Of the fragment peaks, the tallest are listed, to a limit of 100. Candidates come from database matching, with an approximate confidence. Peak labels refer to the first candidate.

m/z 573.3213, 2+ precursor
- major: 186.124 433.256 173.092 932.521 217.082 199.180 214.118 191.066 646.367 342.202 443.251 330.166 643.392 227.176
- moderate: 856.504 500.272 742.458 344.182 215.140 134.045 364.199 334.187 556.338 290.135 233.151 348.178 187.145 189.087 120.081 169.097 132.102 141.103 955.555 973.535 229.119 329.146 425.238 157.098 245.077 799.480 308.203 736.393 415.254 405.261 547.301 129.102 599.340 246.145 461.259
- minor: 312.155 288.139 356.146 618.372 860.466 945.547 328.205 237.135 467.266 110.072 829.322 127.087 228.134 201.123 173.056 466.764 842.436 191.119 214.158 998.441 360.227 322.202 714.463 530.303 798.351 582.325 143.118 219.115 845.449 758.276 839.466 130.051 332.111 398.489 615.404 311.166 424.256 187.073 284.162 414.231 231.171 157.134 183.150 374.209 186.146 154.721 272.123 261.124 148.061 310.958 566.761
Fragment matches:
* 134.045 = y1
* 191.066 = y2
* 290.135 = y3
* 500.272 = y5
* 599.340 = y6
* 736.393 = y7
* 932.521 = y9
* 466.764 = y9^2+
* 214.118 = b2
* 547.301 = b5
* 646.367 = b6
* 856.504 = b8
* 173.056 = y2-H2O
* 272.123 = y3-H2O
* 186.124 = a2
* 618.372 = a6
* 334.187 = int(PVH)
* 433.256 = int(VPVH)
* 643.392 = int(PVHVPI)
* 110.072 = immonium H
Candidate peptides:
1) NVPVHVPIVGD: high, 99%
Formula: C52H84N14O15
Precursor error: +3.5 ppm
Specificity: one end was not made by the enzyme
Order taken from the database: N1-V2, P3-V4, P7-I8

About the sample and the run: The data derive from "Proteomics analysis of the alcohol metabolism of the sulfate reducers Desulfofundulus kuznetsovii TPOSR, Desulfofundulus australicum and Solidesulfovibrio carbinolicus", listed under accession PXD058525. Protease used: trypsin. Data were collected with HCD fragmentation on Orbitrap Exploris 480.